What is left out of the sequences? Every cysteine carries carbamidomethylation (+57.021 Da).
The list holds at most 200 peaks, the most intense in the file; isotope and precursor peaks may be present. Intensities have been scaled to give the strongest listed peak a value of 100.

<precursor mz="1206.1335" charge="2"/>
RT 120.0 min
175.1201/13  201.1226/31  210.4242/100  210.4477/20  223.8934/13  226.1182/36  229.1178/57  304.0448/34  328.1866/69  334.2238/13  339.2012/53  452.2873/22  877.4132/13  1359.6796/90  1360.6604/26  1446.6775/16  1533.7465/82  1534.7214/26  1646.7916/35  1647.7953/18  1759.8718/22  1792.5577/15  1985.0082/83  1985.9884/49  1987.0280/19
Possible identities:
  DLVVPQLISSPAWQEVTEMLR | 90%
Mods: none; Calculated monoisotopic mass: 2410.2566 Da; Backbone bonds with an ion: 9 of 20; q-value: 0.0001; Measured neutral mass: 2410.252 Da
Labelled peaks: y1 = 175.1201, y11 = 1359.6796, y12 = 1446.6775, y13 = 1533.7465, y14 = 1646.7916, y15 = 1759.8718, y17 = 1985.0082, b2 = 229.1178, b3 = 328.1866, a2 = 201.1226, internal-PQ = 226.1182, internal-PQL = 339.2012, internal-PQLI = 452.2873, y14 13C = 1647.7953

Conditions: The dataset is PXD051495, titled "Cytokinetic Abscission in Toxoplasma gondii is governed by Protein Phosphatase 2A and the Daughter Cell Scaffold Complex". The biological source of the sample is Toxoplasma gondii. The enzyme used for digestion was trypsin. Acquisition was done on Q Exactive HF.